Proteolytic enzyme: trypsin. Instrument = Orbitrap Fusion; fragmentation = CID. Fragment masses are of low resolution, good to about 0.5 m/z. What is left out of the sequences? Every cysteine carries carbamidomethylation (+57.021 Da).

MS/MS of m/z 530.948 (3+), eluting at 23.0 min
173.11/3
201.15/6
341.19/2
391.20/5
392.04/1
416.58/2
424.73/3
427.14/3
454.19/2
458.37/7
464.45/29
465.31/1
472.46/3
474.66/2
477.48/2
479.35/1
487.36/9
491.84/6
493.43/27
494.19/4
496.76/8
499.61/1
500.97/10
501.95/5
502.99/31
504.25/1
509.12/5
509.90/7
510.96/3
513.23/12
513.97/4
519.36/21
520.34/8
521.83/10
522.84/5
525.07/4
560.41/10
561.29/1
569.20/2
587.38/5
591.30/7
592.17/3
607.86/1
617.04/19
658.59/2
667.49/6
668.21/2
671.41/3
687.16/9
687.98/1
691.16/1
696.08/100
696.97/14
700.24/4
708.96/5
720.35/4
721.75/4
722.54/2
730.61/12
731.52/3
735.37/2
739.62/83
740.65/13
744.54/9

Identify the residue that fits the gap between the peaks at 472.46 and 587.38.
That is a gap of 114.92, so it matches aspartate (D) (residue mass 115.03).

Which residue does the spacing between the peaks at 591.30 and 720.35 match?
A difference of 129.05 is observed; it matches glutamate (E), residue mass 129.04.

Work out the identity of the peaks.
173.11 a2, 201.15 b2, 391.20 y3, 392.04 y3 isotope, 424.73 y7++, 464.45 y12+++, 472.46 b5, 493.43 y13+++, 500.97 b9++, 502.99 y8++, 560.41 y9++, 587.38 b6, 591.30 y5, 592.17 y5 isotope, 617.04 y10++, 667.49 y11++, 696.08 y12++, 708.96 b13++, 720.35 y6, 730.61 y13-H2O++, 739.62 y13++

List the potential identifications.
* LSGTLDRKEAESER	firm, 99%

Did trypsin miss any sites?
Cleavage was missed after R7 and K8, for a total of 2.

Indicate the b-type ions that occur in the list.
b2, b5, b6, b9 and b13.